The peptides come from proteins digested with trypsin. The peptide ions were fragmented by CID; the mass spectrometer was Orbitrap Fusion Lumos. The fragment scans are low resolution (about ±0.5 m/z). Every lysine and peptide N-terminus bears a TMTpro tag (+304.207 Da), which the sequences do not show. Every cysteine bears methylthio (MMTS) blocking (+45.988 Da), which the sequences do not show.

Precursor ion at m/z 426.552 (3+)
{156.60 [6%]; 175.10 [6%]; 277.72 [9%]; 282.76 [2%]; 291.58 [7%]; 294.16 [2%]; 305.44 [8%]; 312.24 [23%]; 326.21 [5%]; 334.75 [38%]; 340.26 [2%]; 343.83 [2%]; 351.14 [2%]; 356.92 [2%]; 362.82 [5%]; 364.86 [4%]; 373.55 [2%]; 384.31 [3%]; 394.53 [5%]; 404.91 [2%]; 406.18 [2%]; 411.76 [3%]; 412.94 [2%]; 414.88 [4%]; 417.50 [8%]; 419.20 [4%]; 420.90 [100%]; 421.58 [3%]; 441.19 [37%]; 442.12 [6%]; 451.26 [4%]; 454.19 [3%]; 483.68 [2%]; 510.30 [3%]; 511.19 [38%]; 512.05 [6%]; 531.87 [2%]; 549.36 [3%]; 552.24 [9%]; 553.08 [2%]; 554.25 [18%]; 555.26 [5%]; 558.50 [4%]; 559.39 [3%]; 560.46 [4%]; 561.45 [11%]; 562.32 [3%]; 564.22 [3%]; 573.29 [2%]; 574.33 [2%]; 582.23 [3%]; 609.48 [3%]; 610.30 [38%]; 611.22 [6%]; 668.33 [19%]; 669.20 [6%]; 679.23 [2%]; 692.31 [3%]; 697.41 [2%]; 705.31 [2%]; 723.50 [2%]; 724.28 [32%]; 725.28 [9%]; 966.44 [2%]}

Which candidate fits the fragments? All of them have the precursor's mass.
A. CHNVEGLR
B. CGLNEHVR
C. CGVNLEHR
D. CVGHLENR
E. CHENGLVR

(C)
Count of matched b and y ions: 7 for A, 6 for B, 16 for C, 10 for D and 7 for E.

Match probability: 99%
Annotation: 156.60 [y2^2] | 175.10 [y1] | 277.72 [y4^2] | 294.16 [y2-H2O] | 312.24 [y2] | 334.75 [y5^2] | 384.31 [y6^2] | 419.20 [b5^2] | 420.90 [precursor-H2O^3] | 441.19 [y3] | 442.12 [y3 M+1] | 454.19 [b1] | 483.68 [b6^2] | 511.19 [b2] | 512.05 [b2 M+1] | 552.24 [b7^2] | 554.25 [y4] | 555.26 [y4 M+1] | 582.23 [a3] | 610.30 [b3] | 611.22 [b3 M+1] | 668.33 [y5] | 669.20 [y5 M+1] | 724.28 [b4] | 725.28 [b4 M+1] | 966.44 [b6]